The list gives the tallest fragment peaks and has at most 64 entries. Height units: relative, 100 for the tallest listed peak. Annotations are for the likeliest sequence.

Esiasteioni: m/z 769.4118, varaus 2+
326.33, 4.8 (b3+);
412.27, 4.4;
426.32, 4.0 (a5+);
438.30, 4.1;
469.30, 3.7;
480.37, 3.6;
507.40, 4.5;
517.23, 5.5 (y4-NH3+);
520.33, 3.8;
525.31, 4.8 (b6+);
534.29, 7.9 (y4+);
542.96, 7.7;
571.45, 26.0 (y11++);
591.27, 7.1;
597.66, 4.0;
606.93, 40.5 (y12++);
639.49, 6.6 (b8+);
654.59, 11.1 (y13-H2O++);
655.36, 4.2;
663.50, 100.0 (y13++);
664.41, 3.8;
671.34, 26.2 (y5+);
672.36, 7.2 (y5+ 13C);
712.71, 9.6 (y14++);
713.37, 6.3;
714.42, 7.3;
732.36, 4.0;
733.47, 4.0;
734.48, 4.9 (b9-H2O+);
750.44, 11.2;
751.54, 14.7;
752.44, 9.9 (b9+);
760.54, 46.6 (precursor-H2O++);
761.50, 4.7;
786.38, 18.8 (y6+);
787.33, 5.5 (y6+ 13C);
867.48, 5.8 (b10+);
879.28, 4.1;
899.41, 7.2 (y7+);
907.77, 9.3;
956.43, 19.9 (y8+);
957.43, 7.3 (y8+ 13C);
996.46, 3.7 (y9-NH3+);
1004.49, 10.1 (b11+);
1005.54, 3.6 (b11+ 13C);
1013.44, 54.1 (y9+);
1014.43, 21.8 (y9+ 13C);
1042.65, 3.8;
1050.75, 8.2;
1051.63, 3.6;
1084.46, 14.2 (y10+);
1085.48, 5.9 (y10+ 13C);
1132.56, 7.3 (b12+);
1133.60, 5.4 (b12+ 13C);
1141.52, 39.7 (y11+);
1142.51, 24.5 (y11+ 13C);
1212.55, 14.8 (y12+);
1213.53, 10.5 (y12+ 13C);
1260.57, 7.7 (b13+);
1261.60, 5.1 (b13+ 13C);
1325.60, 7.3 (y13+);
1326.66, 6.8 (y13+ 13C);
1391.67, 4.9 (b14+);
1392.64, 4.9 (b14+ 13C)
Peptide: IVLAGAGGIDHQQMK (prob. 0.99)
PTMs: none
Elemental formula: C66H112N20O20S
Backbone bonds with an ion: 14 of 14
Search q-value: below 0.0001
Neutral mass: 1536.809 Da
Order not shown by the fragments: none

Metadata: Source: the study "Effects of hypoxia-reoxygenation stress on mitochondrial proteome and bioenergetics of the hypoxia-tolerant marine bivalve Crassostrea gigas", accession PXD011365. The sample material stems from Magallana gigas. Sample details: material: gill mitochondria; extract: phosphoprotein-enriched mitochondrial proteins. The peptides come from proteins digested with trypsin. Fragmented by CID. Fragment masses are of low resolution, good to about 0.5 m/z.